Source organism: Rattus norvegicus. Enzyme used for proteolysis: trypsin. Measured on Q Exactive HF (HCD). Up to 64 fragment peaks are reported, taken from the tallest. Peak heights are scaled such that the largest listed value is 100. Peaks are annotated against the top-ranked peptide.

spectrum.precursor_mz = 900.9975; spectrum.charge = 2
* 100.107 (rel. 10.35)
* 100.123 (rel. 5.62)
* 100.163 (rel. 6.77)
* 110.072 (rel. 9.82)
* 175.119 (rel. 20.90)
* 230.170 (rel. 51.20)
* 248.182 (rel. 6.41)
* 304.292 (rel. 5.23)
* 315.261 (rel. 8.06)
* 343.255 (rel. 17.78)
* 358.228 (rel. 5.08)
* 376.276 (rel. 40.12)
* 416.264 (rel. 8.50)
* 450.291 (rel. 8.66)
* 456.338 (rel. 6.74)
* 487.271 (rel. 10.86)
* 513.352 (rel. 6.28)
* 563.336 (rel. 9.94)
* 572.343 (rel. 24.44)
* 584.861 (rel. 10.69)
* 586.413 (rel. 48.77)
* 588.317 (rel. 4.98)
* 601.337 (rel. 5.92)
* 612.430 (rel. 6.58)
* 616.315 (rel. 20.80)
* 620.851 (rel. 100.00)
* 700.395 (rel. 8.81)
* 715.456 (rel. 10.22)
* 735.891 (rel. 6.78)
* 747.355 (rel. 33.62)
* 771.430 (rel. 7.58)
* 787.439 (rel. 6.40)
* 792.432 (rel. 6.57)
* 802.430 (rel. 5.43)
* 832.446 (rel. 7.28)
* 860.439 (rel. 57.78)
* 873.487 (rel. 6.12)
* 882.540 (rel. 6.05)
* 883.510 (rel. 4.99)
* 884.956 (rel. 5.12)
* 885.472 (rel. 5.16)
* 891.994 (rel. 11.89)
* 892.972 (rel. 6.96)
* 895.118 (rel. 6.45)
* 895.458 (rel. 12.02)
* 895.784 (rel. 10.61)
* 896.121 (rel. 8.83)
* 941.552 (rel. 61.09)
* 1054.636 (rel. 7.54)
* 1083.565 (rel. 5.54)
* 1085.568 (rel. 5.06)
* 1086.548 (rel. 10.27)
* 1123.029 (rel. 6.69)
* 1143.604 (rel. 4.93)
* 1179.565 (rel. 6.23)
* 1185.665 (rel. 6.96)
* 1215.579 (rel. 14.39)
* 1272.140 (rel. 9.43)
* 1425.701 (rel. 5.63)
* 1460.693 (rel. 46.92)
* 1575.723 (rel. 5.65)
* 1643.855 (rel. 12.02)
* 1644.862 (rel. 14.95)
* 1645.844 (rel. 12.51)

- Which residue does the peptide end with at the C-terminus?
  Lysine, symbol K.

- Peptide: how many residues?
  Residues: 12.

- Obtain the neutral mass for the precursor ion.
  It is 1799.980 Da, since (m/z − 1.00728) × 2 gives that value.

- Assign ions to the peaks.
  230.17 -> cleaved tag | 358.23 -> b2+ | 376.28 -> y1+ | 487.27 -> b3+ | 586.41 -> y3+ | 588.32 -> a4+ | 616.32 -> b4+ | 715.46 -> y4+ | 747.36 -> b5+ | 832.45 -> a6+ | 860.44 -> b6+ | 891.99 -> prec-H2O++ | 941.55 -> y6+ | 1054.64 -> y7+ | 1185.67 -> y8+ | 1215.58 -> b9+

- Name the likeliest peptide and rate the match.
  (tmt)-GAEEMLPEEPLK(tmt)
Certainty: confident, 99%
Competing matches: none found

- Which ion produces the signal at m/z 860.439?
  m/z 860.439 is assigned as b6+, that is, the first 6 residues (GAEEML), charge 1+.